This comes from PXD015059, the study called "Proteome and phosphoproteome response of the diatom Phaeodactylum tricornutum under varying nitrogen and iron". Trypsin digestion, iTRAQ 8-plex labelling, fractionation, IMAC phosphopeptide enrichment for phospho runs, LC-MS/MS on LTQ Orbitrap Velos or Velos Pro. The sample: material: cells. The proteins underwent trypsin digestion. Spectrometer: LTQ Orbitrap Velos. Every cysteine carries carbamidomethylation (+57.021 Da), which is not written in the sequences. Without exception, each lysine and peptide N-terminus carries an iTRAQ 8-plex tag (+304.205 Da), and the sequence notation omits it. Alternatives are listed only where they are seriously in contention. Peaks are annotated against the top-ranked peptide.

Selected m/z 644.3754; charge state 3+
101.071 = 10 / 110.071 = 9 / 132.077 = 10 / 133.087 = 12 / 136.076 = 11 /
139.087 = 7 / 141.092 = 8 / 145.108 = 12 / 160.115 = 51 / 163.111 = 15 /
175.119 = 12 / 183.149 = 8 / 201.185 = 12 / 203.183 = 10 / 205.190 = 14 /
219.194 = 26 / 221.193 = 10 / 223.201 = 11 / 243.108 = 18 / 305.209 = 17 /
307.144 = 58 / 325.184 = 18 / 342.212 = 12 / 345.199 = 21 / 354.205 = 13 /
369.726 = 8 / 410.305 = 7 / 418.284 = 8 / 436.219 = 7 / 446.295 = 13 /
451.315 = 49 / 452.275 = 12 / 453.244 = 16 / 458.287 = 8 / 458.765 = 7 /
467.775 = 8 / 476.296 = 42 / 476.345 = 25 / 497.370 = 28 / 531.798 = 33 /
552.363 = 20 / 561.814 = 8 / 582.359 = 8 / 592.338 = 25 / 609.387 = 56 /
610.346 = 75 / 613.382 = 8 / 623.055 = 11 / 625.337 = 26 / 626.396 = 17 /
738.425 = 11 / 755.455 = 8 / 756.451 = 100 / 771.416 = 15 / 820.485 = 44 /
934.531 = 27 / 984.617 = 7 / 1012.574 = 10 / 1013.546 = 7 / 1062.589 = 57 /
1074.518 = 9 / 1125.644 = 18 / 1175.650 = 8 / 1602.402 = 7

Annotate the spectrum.
y1 +K = 451.315 | y2 +T = 552.363 | y3 +G = 609.387 | y4 +F = 756.451 | b1 +F = 452.275 | b3 +GT = 610.346 | b5 +PL = 820.485 | b6 +N = 934.531 | b7 +Q = 1062.589 | b8 +L = 1175.650 | y4-H2O++ = 369.726 | b3-H2O = 592.338 | a3 = 582.359 | internal PLN = 325.184 | internal PLNQ = 453.244 | imm Q = 101.071 | tag ion = 305.209

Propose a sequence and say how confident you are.
FGTPLNQLFGTK (very high, 99%)